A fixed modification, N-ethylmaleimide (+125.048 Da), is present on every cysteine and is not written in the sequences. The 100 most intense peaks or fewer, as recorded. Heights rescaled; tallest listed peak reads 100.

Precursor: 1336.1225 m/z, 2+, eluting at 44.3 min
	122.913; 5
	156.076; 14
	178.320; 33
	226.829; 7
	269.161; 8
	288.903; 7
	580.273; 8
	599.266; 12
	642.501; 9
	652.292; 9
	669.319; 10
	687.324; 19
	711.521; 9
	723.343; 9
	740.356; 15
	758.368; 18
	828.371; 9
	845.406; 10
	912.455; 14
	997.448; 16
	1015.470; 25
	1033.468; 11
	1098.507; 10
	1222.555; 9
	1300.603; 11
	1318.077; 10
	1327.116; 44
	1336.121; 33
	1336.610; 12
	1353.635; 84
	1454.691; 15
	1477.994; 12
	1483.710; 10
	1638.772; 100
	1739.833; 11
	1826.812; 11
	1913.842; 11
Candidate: QVTEGTAASSTPSTPSAADSNQNSILH - 0.90
Formula: C108H175N33O46; Calculated monoisotopic mass: 2670.2369 Da; Error: -2.4 ppm; Bond coverage: 12 of 26; Precursor neutral mass: 2670.230 Da; Peptide ends: one end was not made by the enzyme; Order not fixed by the main ion series: Q1-V2, T3-A7, P12-S13, P15-A17, A18-D19, S20-I25
Ion assignments: 156.076 is y(1), 269.161 is y(2), 599.266 is b(6)-NH3, 669.319 is b(7)-H2O, 687.324 is b(7), 740.356 is b(8)-H2O, 758.368 is b(8), 828.371 is b(9)-NH3, 845.406 is b(9), 912.455 is y(8), 1015.470 is b(11)-H2O, 1033.468 is b(11), 1098.507 is y(10), 1222.555 is y(25)++, 1300.603 is b(14)-H2O, 1327.116 is parent-H2O++, 1336.121 is parent++, 1353.635 is y(13), 1454.691 is y(14), 1638.772 is y(16), 1739.833 is y(17)

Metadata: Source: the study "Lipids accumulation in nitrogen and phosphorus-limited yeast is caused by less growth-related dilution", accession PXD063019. Organisms in this study: Yarrowia lipolytica and Rhodotorula toruloides. Sample conditions: strain: IFO0880; material: cells; method: label-free data-dependent acquisition, Orbitrap Fusion Lumos. The proteins had been digested by trypsin. The fragments were produced by HCD.